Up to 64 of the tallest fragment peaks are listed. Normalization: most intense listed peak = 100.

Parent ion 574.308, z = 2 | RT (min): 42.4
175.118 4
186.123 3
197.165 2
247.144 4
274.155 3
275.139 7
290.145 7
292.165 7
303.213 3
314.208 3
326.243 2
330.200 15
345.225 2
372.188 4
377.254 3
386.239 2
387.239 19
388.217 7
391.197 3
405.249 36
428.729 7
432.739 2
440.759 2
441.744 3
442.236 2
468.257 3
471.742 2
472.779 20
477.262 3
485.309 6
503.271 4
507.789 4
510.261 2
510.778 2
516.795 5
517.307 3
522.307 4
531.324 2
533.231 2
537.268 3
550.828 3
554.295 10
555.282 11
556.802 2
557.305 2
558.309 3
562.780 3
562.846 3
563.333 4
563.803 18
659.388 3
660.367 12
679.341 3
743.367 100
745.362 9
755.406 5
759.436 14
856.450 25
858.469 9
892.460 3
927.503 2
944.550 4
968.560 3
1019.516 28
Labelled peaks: 274.155 [b2-H2O], 275.139 [b2-NH3], 290.145 [y2], 292.165 [b2], 372.188 [y6++], 377.254 [a3], 387.239 [b3-H2O], 405.249 [b3], 428.729 [y7++], 507.789 [b8++], 510.261 [y8++], 533.231 [y4], 743.367 [y6], 856.450 [y7], 858.469 [b7], 1019.516 [y8]
Assignment: KYIPIQDRD
Match confidence: 99%
PTMs: none
Molecular formula: C51H82N14O16
Bond coverage: 6 of 8
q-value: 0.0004

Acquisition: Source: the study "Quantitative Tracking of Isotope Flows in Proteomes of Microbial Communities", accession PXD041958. The study develops a proteomic stable isotope probing method that identifies and quantifies 15N incorporation into thousands of proteins from microbial community samples. It was validated with acid mine drainage biofilm standards of known 15N enrichment and then used to follow 15N flow from established into regrowing biofilms over time. These runs are repeat injections of one dynamic SIP sample at the first time point. Chemoautotrophic acid mine drainage biofilms grown in laboratory bioreactors with (15NH4)2SO4 as nitrogen source; whole-cell protein extract digested and analysed by LC-MS/MS on an LTQ Orbitrap Velos with Orbitrap MS2. Conditions of this sample: organism: acid mine drainage microbial community; material: biofilm; time: time point 0; setting: laboratory bioreactor, 40 °C, aerobic. Digest: trypsin. Instrument = LTQ Orbitrap Velos; fragmentation = CID.